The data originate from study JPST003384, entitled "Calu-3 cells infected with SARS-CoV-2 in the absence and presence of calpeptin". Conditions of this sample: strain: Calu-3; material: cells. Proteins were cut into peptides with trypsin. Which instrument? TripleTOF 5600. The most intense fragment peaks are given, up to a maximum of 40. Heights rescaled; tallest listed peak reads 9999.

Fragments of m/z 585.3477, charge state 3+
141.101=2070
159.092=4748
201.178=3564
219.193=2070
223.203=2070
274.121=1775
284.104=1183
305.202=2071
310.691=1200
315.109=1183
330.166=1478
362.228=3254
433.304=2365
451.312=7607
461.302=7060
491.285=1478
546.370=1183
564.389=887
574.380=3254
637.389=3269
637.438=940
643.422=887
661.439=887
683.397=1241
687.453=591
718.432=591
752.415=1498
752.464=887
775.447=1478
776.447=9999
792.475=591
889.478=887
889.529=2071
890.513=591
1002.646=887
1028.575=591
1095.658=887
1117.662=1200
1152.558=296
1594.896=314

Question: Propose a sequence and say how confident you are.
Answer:
  (+304.21)-GVISDILDWK(+304.21) (very strong, 99%)

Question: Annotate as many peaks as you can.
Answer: 159.09: immonium W; 310.69: y2-NH3^2+; 362.23: b1; 433.30: a2; 451.31: y1; 461.30: b2; 574.38: b3; 637.39: y2; 752.42: y3; 776.45: b5; 889.53: b6; 1117.66: b8

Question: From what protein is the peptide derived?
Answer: Acetyl-CoA carboxylase 1 (ACACA, Q13085), residues 2200 to 2209.

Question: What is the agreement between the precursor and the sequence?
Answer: The calculated m/z equals 585.3485; accordingly, the error equals -1.3 ppm.

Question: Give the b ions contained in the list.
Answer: b1, b2, b3, b5, b6 and b8.

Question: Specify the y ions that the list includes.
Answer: y1, y2 and y3.